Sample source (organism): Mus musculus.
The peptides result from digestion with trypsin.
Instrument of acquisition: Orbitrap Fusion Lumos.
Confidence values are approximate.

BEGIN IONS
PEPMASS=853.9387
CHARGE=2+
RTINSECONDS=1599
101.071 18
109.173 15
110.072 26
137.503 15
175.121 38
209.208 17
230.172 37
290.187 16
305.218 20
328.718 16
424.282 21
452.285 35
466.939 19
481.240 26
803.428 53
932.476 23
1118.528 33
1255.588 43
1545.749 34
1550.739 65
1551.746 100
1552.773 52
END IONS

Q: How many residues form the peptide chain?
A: The peptide is 13 residues long.

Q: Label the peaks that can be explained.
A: y_1 +R 175.121; y_8 803.428; y_11 +GEE 1118.528; y_12 +H 1255.588; b_1 +(tmtpro)-F 452.285; b_6 2+ 481.240; Q immonium 101.071; H immonium 110.072; whole tag 305.218

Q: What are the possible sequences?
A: (tmtpro)-FHGEEGMGQGVVR (confident, 99%)